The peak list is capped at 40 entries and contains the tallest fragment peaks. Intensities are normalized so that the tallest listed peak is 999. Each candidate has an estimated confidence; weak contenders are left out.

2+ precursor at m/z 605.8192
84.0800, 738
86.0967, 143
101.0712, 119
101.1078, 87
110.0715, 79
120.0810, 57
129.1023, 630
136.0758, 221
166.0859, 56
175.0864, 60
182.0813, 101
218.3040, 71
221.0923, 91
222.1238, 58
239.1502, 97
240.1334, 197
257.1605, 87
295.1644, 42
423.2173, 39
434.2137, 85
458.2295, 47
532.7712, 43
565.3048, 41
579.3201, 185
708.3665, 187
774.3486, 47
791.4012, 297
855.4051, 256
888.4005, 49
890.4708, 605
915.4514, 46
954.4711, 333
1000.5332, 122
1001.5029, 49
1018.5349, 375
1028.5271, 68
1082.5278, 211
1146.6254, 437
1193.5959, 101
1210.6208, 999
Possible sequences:
#1 KQVM[+15.9949]EGRVTF (prob. 99%)
Modified residues: oxidation on M4
Chemical formula: C52H87N15O16S
Error: +5.2 ppm
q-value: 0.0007
Organism: Homo sapiens
Measured neutral mass: 1209.624 Da
Residues the ladder does not order: G6-R7, V8-T9
Peak annotations: precursor+ = 1210.6208 | immonium K-NH3 = 84.0800 | y8-CH4SO+ = 890.4708 | y9-CH4SO+ = 1018.5349 | y8+ = 954.4711 | y7-CH4SO+ = 791.4012 | y7+ = 855.4051 | y9+ = 1082.5278 | b2-NH3+ = 240.1334 | y6+ = 708.3665 | y5+ = 579.3201 | immonium Q = 101.0712 | b2-H2O+ = 239.1502 | b2+ = 257.1605 | a1+ = 101.1078 | b9-NH3+ = 1028.5271 | immonium F = 120.0810 | y1+ = 166.0859 | b7++ = 423.2173

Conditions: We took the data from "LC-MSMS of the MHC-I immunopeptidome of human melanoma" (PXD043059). The sample is from Homo sapiens. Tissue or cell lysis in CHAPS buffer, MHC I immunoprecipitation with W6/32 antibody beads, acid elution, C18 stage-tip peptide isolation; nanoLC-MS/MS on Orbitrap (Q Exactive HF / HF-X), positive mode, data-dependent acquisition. Experimental condition: extract: MHC class I immunoprecipitated peptides. Measurement was carried out with no protease digestion.